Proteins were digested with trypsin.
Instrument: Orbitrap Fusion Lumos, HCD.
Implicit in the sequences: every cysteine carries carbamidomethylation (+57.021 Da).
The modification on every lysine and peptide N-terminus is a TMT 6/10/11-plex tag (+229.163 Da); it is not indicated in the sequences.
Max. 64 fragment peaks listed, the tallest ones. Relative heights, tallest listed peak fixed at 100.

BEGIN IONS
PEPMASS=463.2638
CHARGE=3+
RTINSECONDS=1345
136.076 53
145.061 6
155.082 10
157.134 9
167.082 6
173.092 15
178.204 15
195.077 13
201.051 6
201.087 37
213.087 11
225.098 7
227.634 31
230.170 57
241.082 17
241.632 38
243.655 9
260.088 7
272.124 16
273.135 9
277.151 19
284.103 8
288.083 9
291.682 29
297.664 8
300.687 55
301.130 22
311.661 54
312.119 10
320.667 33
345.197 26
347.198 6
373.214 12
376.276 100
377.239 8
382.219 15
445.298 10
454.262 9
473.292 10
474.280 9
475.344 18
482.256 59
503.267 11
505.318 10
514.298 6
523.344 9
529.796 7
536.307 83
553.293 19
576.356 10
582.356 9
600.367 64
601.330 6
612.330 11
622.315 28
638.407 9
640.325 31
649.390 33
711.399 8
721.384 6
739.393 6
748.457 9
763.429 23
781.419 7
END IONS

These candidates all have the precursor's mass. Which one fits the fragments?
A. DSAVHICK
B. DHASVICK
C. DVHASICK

Option B, DHASVICK.

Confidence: 99%
Interpreted peaks:
intact tag	230.170
b2++	241.632
b3++	277.151
b4-H2O++	311.661
b4++	320.667
b1	345.197
y1	376.276
a2	454.262
b2	482.256
y2	536.307
b3	553.293
a4	612.330
b4-H2O	622.315
b4	640.325
y3	649.390
a5	711.399
b5-H2O	721.384
b5	739.393
y4	748.457